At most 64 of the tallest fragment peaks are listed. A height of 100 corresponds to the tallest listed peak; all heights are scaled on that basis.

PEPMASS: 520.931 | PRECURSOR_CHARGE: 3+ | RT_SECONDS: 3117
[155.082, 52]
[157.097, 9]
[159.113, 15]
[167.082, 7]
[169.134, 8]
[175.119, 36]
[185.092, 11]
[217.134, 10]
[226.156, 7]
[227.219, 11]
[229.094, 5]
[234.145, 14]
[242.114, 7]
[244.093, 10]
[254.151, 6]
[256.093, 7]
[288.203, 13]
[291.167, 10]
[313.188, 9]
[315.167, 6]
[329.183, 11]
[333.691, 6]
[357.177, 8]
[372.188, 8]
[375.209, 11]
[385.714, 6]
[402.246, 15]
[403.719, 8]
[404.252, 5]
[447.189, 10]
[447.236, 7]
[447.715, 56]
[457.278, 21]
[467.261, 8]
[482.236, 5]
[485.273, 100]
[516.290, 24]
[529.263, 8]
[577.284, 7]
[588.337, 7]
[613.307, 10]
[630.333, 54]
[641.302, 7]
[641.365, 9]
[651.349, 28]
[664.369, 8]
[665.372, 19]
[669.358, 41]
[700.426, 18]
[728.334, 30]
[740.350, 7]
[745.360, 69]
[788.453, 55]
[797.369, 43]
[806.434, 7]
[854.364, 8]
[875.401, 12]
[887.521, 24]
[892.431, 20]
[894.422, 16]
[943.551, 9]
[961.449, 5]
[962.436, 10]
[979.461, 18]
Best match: KGEGLPSFDNNNIR, 0.99
Elemental formula: C66H105N21O23 | Calculated mass: 1559.7692 Da | Intensity explained: 54% | Backbone bonds with an ion: 11 of 13 | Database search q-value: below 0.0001 | Protein's organism: Danio rerio | Order not fixed by the main ion series: K1-E3
Fragment ions: 157.097 (internal PS-CO); 167.082 (internal PS-H2O); 175.119 (y1); 185.092 (internal PS); 229.094 (internal NN); 244.093 (internal GEG); 288.203 (y2); 315.167 (b3); 357.177 (internal GEGL); 372.188 (b4); 402.246 (y3); 447.189 (internal PSFD); 457.278 (a5); 467.261 (b5-H2O); 485.273 (b5); 516.290 (y4); 613.307 (y5-NH3); 630.333 (y5); 641.365 (a7); 651.349 (b7-H2O); 669.358 (b7); 728.334 (y6-NH3); 745.360 (y6); 875.401 (y7-NH3); 892.431 (y7); 961.449 (y8-H2O); 962.436 (y8-NH3); 979.461 (y8)

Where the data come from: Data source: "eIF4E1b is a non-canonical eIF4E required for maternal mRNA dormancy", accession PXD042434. The sample material stems from Danio rerio. The sample was digested using trypsin. For these spectra the fragmentation method was HCD.